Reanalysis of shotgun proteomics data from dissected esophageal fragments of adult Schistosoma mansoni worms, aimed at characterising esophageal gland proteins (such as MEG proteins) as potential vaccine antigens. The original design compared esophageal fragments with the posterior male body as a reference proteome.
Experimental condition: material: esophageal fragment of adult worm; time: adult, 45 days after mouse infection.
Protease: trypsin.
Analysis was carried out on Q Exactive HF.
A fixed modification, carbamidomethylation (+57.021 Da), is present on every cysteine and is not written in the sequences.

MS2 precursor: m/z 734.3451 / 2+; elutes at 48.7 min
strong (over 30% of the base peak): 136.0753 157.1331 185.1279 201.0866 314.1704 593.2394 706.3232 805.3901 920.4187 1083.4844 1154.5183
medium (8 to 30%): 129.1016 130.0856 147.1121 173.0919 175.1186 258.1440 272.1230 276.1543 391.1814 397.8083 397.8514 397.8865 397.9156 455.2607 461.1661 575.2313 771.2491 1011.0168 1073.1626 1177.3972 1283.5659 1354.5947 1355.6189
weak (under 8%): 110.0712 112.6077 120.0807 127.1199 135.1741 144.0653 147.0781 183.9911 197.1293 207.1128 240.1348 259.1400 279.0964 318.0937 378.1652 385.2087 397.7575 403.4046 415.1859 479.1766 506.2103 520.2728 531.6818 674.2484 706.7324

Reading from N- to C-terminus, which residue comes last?
K = lysine.

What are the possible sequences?
IAEAYDVLSDDEK 0.99

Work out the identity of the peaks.
y1-H2O at 129.1016 | y1-NH3 at 130.0856 | immonium Y at 136.0753 | y1 at 147.1121 | a2 at 157.1331 | internal-AE-CO at 173.0919 | b2 at 185.1279 | internal-AE at 201.0866 | y2-H2O at 258.1440 | internal-AEA at 272.1230 | y2 at 276.1543 | internal-YD at 279.0964 | b3 at 314.1704 | internal-SDD at 318.0937 | internal-YDV at 378.1652 | b4 at 385.2087 | y3 at 391.1814 | internal-EAYD at 479.1766 | y4 at 506.2103 | y5-H2O at 575.2313 | y5 at 593.2394 | y6 at 706.3232 | y7 at 805.3901 | y8 at 920.4187 | y9 at 1083.4844 | y10 at 1154.5183 | y11 at 1283.5659 | y12 at 1354.5947

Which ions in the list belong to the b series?
b2, b3 and b4.

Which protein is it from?
DnaJ homolog subfamily B member 9 (G4VEK3), residues 71 to 83.

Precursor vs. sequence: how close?
Calculation gives m/z 734.3461, hence an error of -1.4 ppm.